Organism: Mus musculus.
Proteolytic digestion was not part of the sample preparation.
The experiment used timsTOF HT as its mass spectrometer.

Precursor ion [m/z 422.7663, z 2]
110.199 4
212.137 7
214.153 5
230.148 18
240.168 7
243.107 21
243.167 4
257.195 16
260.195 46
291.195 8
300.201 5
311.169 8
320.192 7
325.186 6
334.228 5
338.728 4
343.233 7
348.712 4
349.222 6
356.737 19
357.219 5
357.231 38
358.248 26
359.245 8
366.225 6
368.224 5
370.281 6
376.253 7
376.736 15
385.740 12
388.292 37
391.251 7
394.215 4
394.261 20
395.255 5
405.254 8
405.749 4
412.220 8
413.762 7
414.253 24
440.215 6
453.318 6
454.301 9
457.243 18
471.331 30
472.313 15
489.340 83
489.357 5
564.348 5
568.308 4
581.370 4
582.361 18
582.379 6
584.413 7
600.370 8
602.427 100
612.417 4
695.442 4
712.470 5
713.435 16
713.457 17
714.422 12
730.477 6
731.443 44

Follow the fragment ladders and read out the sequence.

The precursor ion at m/z 422.7663 carries charge 2+, so its neutral mass is 843.518 Da.

Starting from water plus a proton (19.018), the y series reads from the C-terminus:
y2 260.195: +241.177 = a gap (could be K + L/I, in either order)
y3 388.292: +128.097 = K
y4 489.340: +101.048 = T
y5 602.427: +113.087 = L/I
y6 730.477: +128.050 = Q
What remains between the final y ion and the whole peptide (MH+)? 114.05 = possibly N, or G + G

b ions, from the N-terminus, starting at a proton (1.007):
b? 243.107: +242.100 = a gap (could be N + Q, in either order)
b? 457.243: +214.136 = a gap (could be L/I + T, in either order)
b? 713.435: +256.192 = possibly K + K
Mass difference, last b ion to MH+ minus H2O: 113.08 = L/I

The complement of y 260.195 lies 128.10 from b 713.435: K

Together the steps give {114.05}QLTKKL, with each open stretch written as its mass. Leu and Ile weigh the same, so both are written L.

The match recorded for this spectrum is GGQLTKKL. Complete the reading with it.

114.05 Da is GG, whose residues add up to 114.043.
Its calculated mass is 843.518 Da, and the precursor gives 843.518.

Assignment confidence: 0.99
Fragment annotation: [(602.427, "y5"), (489.340, "y4"), (260.195, "y2"), (357.231, "y6-NH3 2+"), (388.292, "y3"), (471.331, "y4-H2O"), (358.248, "internal TKK"), (414.253, "p-NH3 2+"), (243.107, "b3"), (394.261, "y7 2+"), (356.737, "y6-H2O 2+"), (457.243, "b5"), (230.148, "internal TK"), (713.457, "y6-NH3"), (713.435, "b7"), (257.195, "internal KK"), (472.313, "y4-NH3"), (385.740, "y7-NH3 2+"), (343.233, "internal LTK"), (584.413, "y5-H2O"), (413.762, "p-H2O 2+"), (440.215, "b5-NH3"), (370.281, "y3-H2O"), (730.477, "y6"), (357.219, "b7 2+"), (712.470, "y6-H2O"), (243.167, "y2-NH3"), (568.308, "b6-NH3"), (348.712, "b7-NH3 2+")]